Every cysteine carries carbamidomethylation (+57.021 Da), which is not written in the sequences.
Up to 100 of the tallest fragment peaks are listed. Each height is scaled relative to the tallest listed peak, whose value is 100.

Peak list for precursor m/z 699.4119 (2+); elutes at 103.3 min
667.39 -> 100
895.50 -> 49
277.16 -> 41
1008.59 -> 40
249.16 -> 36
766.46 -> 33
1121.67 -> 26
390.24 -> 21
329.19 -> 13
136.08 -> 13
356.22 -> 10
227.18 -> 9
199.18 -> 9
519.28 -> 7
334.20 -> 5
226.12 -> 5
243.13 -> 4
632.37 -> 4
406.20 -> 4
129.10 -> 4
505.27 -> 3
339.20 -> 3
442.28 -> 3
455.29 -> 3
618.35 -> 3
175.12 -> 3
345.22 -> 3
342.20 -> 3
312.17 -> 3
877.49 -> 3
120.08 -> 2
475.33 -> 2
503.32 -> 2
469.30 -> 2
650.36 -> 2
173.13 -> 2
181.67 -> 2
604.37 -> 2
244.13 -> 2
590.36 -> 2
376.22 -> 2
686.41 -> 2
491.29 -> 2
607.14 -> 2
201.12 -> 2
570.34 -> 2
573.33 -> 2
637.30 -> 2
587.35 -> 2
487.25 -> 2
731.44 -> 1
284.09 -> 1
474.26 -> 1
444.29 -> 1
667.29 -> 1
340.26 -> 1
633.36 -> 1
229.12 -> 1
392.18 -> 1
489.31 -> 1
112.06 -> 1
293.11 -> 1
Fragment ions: 136.08 [Imm-Y] | 175.12 [y1] | 199.18 [LL-28 internal] | 201.12 [EV-28 internal] | 226.12 [PQ internal] | 227.18 [LL internal] | 229.12 [EV internal] | 243.13 [LE internal] | 249.16 [a2] | 277.16 [b2] | 312.17 [y3-17] | 329.19 [y3] | 334.20 [y6(2+)] | 339.20 [PQL internal] | 340.26 [LLL internal] | 342.20 [LEV internal] | 356.22 [LLE internal] | 390.24 [b3] | 442.28 [y4] | 455.29 [LLEV internal] | 469.30 [LLLE internal] | 475.33 [a4] | 503.32 [b4] | 570.34 [y5] | 604.37 [a5] | 632.37 [b5] | 650.36 [y6-17] | 667.39 [y6] | 731.44 [b6] | 766.46 [y7] | 877.49 [y8-18] | 895.50 [y8] | 1008.59 [y9] | 1121.67 [y10]
Peptide call: YLLLEVPQLPGR
Confidence in the match: firm
Mods: none | Calculated monoisotopic mass: 1396.8078 Da | Precursor mass error: +1.0 ppm | Share of listed intensity explained: 89% | Organism: Mycobacterium tuberculosis | Order taken from the database: Y1-L2, P10-G11

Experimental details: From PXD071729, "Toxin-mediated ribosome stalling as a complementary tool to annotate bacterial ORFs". The material is from Mycobacterium tuberculosis H37Rv. The digesting enzyme was trypsin. The peptides were measured on Orbitrap Eclipse.